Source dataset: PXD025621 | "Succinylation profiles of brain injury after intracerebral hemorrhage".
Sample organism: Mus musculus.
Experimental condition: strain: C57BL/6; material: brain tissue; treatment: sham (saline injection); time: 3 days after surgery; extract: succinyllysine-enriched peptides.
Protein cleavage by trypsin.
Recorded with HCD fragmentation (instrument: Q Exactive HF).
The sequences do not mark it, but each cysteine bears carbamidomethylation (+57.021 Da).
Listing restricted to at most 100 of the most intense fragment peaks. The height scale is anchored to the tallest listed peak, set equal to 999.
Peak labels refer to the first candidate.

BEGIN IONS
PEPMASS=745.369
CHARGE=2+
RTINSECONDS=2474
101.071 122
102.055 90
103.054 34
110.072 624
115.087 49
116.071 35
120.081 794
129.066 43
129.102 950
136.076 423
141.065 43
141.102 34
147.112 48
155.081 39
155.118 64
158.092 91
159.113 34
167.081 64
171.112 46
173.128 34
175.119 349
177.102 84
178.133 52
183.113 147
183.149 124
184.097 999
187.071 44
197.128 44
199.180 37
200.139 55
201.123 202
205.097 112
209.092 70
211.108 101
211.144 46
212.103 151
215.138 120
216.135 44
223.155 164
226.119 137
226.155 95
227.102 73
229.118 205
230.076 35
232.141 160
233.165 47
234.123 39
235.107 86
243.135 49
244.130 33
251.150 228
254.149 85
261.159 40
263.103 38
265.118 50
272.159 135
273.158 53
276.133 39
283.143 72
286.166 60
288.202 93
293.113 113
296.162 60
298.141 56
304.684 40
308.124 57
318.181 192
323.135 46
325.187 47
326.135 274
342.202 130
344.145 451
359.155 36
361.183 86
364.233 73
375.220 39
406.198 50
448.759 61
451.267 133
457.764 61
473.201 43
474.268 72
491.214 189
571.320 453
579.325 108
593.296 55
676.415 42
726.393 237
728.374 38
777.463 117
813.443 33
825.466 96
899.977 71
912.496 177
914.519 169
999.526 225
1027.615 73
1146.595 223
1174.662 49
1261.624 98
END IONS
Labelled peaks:
175.119 → y1
288.202 → y2
451.267 → y3
579.325 → y4
726.393 → y5
825.466 → y6
912.496 → y7
999.526 → y8
1146.595 → y9
1261.624 → y10
344.145 → b2
491.214 → b3
158.092 → y1-17
326.135 → b2-18
473.201 → b3-18
201.123 → a1
101.071 → imm. Q
120.081 → imm. F
136.076 → imm. Y
Hits: {"K[Succinyl]DFSSVFQYLR": "99%"}
PTMs: succinylation on K1; Elemental formula: C69H100N16O21; Organism: Mus musculus; Measured neutral mass: 1488.723 Da